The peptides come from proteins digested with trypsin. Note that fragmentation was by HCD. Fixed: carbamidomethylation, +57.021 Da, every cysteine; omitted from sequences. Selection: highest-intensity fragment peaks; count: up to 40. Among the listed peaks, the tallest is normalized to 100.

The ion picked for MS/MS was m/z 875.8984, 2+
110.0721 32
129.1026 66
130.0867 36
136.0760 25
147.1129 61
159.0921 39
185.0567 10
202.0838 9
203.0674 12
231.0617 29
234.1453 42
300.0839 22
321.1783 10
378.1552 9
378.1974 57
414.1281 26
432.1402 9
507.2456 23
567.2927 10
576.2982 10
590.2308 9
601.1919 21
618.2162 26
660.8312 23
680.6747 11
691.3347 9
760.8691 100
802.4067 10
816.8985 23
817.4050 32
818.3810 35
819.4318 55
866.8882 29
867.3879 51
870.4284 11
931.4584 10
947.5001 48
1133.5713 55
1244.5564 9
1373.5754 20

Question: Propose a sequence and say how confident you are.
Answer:
1. DDSNWWQGRVEGSSK (prob. 99%)

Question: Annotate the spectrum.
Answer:
  760.87 y(13)^2+
  129.10 y(1)-H2O
  147.11 y(1)
  378.20 y(4)
  1133.57 y(10)
  819.43 y(8)
  867.39 prec-NH3^2+
  947.50 y(9)
  234.15 y(2)
  159.09 immonium W
  130.09 y(1)-NH3
  818.38 y(14)^2+
  231.06 b(2)
  866.89 prec-H2O^2+
  414.13 b(4)-H2O
  618.22 b(5)
  507.25 y(5)
  300.08 b(3)-H2O
  601.19 b(5)-NH3
  1373.58 b(11)
  203.07 a(2)
  802.41 y(8)-NH3
  321.18 y(3)
  567.29 y(10)^2+
  1244.56 b(10)
  432.14 b(4)
  202.08 int(SN)

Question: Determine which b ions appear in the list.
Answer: b2, b4, b5, b10 and b11.